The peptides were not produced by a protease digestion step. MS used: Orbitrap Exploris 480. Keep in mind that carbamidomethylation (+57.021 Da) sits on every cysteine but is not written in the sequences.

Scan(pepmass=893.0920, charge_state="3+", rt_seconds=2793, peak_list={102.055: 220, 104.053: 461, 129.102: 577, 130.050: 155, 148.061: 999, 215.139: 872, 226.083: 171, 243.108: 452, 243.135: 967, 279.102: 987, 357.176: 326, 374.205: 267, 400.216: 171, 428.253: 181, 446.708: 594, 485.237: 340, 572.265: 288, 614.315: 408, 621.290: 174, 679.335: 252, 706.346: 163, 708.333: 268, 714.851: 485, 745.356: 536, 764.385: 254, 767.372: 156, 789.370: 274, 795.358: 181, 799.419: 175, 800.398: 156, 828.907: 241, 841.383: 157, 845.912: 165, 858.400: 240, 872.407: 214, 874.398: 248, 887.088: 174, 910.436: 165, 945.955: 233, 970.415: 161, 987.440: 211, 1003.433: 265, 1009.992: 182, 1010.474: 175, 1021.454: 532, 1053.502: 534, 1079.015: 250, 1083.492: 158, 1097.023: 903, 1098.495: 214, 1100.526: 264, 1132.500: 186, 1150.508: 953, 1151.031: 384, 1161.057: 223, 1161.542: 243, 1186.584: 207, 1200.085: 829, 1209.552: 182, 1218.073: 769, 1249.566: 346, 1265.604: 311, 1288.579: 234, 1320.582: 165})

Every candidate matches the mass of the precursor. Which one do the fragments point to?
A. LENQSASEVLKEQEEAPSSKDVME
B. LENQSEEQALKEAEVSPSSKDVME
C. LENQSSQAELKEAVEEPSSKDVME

C, peptide LENQSSQAELKEAVEEPSSKDVME. Matched b and y ions stand at 16 for A, 16 for B and 31 for C.

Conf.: 99%
What each peak is:
immonium E 102.055
immonium M 104.053
y_1-H2O 130.050
y_1 148.061
a_2 215.139
internal-NQ 243.108
b_2 243.135
y_2 279.102
b_3 357.176
internal-KEAV 428.253
y_8 2+ 446.708
b_4 485.237
b_5 572.265
internal-PSSKDV 614.315
y_5 621.290
b_12 2+ 679.335
b_13-NH3 2+ 706.346
y_6 708.333
b_13 2+ 714.851
b_14 2+ 764.385
y_14 2+ 789.370
y_7 795.358
b_15 2+ 828.907
b_8-NH3 841.383
y_15 2+ 845.912
b_8 858.400
y_8-H2O 874.398
p-H2O 3+ 887.088
y_16 2+ 910.436
y_17 2+ 945.955
b_9-NH3 970.415
b_9 987.440
y_9-H2O 1003.433
y_18 2+ 1009.992
y_9 1021.454
y_19 2+ 1053.502
b_10-NH3 1083.492
y_20 2+ 1097.023
b_10 1100.526
y_10-H2O 1132.500
y_10 1150.508
y_21 2+ 1161.057
b_22 2+ 1200.085
y_22-NH3 2+ 1209.552
y_22 2+ 1218.073
y_11 1249.566
b_23 2+ 1265.604